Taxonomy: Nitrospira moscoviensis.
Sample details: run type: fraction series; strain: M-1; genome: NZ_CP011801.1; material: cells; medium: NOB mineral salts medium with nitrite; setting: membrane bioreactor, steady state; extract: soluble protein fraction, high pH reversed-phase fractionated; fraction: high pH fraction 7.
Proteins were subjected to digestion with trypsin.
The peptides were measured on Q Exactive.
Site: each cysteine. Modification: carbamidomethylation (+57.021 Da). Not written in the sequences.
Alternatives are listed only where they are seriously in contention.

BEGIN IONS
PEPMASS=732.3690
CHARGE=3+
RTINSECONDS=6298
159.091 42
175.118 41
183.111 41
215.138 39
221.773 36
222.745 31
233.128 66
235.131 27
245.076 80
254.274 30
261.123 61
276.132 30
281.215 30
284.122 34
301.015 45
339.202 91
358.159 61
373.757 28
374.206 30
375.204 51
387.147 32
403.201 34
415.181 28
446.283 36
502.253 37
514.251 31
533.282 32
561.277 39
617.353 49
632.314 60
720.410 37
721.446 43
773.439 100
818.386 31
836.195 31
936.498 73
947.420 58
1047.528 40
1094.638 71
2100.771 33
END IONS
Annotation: 159.091 W immonium | 276.132 GAF internal | 358.159 DEL internal | 387.147 AADE internal | 533.282 a5 | 561.277 b5 | 617.353 y5 | 632.314 b6 | 773.439 y7 | 818.386 b8 | 936.498 y8 | 947.420 b9 | 1047.528 y9-NH3
Assignment: WGAFVAADELAQYGVDELLK (confidence 90%)
Chemical formula: C102H151N23O31
Theoretical neutral mass: 2194.0946 Da
Error: -4.3 ppm
Explained intensity: 36%
Cleavages seen: 7 of 19
Species: Nitrospira moscoviensis
Order taken from the database: W1-V5, A7-D8, L10-Q12, G14-V15, D16-K20